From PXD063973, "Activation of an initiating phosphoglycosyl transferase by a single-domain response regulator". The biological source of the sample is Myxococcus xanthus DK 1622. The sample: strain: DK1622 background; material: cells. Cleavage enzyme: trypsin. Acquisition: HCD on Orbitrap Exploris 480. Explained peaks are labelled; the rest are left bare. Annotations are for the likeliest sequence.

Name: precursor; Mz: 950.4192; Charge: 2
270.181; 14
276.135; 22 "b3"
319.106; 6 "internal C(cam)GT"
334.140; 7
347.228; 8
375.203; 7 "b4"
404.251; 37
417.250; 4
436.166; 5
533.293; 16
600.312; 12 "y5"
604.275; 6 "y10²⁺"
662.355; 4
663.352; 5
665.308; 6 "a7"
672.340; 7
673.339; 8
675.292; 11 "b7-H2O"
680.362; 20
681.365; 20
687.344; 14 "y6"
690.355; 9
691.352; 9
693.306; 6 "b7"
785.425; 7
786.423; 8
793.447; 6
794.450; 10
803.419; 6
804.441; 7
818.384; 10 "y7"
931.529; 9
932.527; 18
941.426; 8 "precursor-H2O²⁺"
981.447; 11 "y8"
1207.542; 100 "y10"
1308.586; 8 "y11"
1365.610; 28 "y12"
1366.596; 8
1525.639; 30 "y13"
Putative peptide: AGFVC(cam)GTPEYMSPEQAR
Posterior probability: 0.99
Formula: C81H122N22O27S2
Monoisotopic mass: 1898.8291 Da
Error: -2.8 ppm
Intensity explained: 53%
Cleavages seen: 9 of 16
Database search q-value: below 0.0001
Observed mass: 1898.824 Da
Stretches of unproven order: A1-F3, P8-E9, P13-R17